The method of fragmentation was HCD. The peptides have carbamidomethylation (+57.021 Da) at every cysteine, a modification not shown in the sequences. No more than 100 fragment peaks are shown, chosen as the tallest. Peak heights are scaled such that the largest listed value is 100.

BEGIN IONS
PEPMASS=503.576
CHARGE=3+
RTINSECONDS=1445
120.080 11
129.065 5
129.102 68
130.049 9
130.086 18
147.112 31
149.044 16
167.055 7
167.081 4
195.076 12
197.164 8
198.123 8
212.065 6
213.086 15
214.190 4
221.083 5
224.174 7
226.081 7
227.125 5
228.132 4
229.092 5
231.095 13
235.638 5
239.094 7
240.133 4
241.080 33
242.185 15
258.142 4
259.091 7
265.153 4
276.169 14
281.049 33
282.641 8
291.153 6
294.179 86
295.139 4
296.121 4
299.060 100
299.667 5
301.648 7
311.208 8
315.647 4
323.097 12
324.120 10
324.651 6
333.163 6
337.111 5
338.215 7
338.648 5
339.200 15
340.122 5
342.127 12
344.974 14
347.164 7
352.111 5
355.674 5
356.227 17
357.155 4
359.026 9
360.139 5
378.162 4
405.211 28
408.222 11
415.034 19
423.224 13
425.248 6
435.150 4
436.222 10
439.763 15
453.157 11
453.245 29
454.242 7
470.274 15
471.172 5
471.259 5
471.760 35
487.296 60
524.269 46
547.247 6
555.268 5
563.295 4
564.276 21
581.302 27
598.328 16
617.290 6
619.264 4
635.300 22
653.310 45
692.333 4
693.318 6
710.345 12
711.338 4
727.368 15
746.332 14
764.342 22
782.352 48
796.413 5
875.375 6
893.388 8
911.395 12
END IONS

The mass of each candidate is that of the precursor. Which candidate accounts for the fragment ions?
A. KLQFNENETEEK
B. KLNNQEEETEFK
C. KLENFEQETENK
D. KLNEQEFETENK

Chosen: B (KLNNQEEETEFK). Count the b and y ions that match: 4 for A, 14 for B, 2 for C and 3 for D.

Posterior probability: 99%
Ions assigned:
m/z 120.080: immonium F
m/z 129.102: y1-H2O
m/z 130.086: y1-NH3
m/z 147.112: y1
m/z 213.086: int. ET-H2O
m/z 214.190: a2
m/z 224.174: b2-H2O
m/z 227.125: b4-NH3^2
m/z 228.132: int. LN
m/z 229.092: int. NN
m/z 231.095: int. ET
m/z 235.638: b4^2
m/z 241.080: int. EE-H2O
m/z 242.185: b2
m/z 259.091: int. EE
m/z 276.169: y2-H2O
m/z 291.153: b5-NH3^2
m/z 294.179: y2
m/z 299.667: b5^2
m/z 338.215: b3-H2O
m/z 339.200: b3-NH3
m/z 342.127: int. EET-H2O
m/z 355.674: b6-NH3^2
m/z 356.227: b3
m/z 360.139: int. EET
m/z 378.162: int. TEF
m/z 405.211: y3-H2O
m/z 423.224: y3
m/z 453.245: b4-NH3
m/z 470.274: b4
m/z 524.269: y4
m/z 581.302: b5-NH3
m/z 598.328: b5
m/z 635.300: y5-H2O
m/z 653.310: y5
m/z 710.345: b6-NH3
m/z 727.368: b6
m/z 764.342: y6-H2O
m/z 782.352: y6
m/z 893.388: y7-H2O
m/z 911.395: y7